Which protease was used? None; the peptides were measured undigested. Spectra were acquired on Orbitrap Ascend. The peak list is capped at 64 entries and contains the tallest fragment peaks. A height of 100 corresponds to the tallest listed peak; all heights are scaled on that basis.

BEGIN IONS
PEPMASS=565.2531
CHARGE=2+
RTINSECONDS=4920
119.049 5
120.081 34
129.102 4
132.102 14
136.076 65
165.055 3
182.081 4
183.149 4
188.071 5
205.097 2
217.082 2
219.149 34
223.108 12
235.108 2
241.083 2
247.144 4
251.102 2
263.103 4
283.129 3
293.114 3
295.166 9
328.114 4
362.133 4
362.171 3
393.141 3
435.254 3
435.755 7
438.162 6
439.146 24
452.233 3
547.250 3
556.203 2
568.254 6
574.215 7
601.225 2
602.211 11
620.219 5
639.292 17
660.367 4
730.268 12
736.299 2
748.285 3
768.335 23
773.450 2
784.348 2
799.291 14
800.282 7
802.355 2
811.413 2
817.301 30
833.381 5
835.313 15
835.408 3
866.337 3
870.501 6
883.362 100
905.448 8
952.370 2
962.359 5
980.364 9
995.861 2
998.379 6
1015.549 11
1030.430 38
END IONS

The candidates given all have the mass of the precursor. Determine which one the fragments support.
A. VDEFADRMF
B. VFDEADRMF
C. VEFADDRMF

Candidate B. Matched b and y ions per candidate: 4 for A, 8 for B and 3 for C.

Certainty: 0.99
Labelled peaks:
120.081 immonium F
219.149 a2
235.108 int(FD-CO)
247.144 b2
263.103 int(FD)
362.171 b3
568.254 y4
639.292 y5
768.335 y6
833.381 b7
866.337 y7-NH3
883.362 y7
1030.430 y8